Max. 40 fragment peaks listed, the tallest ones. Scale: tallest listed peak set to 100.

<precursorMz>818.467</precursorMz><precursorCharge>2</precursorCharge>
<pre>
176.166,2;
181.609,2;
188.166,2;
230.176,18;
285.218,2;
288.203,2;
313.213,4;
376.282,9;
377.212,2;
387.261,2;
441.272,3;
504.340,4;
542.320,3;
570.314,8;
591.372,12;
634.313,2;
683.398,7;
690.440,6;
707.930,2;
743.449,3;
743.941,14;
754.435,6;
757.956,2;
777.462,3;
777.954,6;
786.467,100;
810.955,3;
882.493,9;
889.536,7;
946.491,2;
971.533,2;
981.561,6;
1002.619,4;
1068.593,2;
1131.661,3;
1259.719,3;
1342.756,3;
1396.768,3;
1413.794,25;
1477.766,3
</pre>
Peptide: [TMT6plex]-M[Oxidation]QELAQVSQK[TMT6plex] (0.99)
Matched intensity: 65%
Bonds covered: 8 of 9
Source protein: Chaperone protein DnaK (dnaK, P0A6Z0)
Position in protein: 588-597
Precursor neutral mass: 1634.919 Da
Annotated peaks:
<pre>
176.166,2 <unknown>;
181.609,2 <unknown>;
188.166,2 <unknown>;
230.176,18 <unknown>;
285.218,2 <unknown>;
288.203,2 <unknown>;
313.213,4 <unknown>;
376.282,9 <y1>;
377.212,2 <b1>;
387.261,2 <unknown>;
441.272,3 <b2-CH4SO>;
504.340,4 <y2>;
542.320,3 <unknown>;
570.314,8 <b3-CH4SO>;
591.372,12 <y3>;
634.313,2 <b3>;
683.398,7 <b4-CH4SO>;
690.440,6 <y4>;
707.930,2 <unknown>;
743.449,3 <unknown>;
743.941,14 <unknown>;
754.435,6 <b5-CH4SO>;
757.956,2 <unknown>;
777.462,3 <unknown>;
777.954,6 <unknown>;
786.467,100 <prec-CH4SO 2+>;
810.955,3 <unknown>;
882.493,9 <b6-CH4SO>;
889.536,7 <y6>;
946.491,2 <b6>;
971.533,2 <unknown>;
981.561,6 <b7-CH4SO>;
1002.619,4 <y7>;
1068.593,2 <b8-CH4SO>;
1131.661,3 <y8>;
1259.719,3 <y9>;
1342.756,3 <unknown>;
1396.768,3 <unknown>;
1413.794,25 <unknown>;
1477.766,3 <unknown>
</pre>

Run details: Sample from Escherichia coli. The study tests how a high-abundance recombinant protein (BSA) interferes with quantification of E. coli host cell proteins in TMT-multiplexed carrier-proteome experiments. It compares MS2 and MS3 (SPS with real-time search) acquisition methods and introduces an interference detection channel to flag co-isolation and co-fragmentation. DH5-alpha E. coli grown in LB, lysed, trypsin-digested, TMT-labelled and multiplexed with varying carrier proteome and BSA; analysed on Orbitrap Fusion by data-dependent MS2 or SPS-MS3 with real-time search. Experimental condition: strain: DH5-alpha; material: cell lysate digest; medium: LB broth. Protease used: trypsin. The instrument was Orbitrap Fusion, and the fragmentation method was HCD.